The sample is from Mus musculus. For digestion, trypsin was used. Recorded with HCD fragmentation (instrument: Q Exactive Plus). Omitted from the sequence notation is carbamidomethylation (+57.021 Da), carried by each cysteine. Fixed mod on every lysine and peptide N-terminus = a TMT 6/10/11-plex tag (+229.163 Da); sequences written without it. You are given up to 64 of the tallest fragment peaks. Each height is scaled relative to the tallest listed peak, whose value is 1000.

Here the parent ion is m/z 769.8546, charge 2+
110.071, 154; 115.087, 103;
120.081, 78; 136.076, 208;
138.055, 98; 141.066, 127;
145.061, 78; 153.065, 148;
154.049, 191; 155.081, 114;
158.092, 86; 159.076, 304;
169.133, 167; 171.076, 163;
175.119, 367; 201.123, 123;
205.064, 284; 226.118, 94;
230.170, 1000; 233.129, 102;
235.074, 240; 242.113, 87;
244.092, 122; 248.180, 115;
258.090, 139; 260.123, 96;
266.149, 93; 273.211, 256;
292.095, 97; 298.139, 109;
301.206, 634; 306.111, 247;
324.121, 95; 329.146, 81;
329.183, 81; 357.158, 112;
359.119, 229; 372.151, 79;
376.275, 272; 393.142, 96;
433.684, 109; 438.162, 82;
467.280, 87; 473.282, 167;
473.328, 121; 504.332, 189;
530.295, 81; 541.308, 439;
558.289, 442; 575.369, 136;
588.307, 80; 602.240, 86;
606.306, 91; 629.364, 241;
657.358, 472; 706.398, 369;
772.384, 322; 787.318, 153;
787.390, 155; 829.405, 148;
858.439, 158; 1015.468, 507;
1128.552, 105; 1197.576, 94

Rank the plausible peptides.
APCVN(+0.98)GADLSM(+15.99)GT
Reliability: confident

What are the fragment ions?
230.170 → intact tag
301.206 → b1
1015.468 → b8
657.358 → b4
558.289 → b3
772.384 → b5
159.076 → y2-H2O
273.211 → a1
306.111 → y3-H2O
629.364 → a4
359.119 → internal N(+0.98)GAD
829.405 → b6
244.092 → internal N(+0.98)GA
357.158 → internal PCV
1128.552 → b9
292.095 → internal SM(+15.99)G
260.123 → y3-CH4SO
393.142 → y4-H2O
324.121 → y3
1197.576 → b10-H2O
530.295 → a3

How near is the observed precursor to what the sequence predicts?
The calculated value is m/z 769.8550, and the resulting error is -0.6 ppm.

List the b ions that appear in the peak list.
b1, b3, b4, b5, b6, b8 and b9.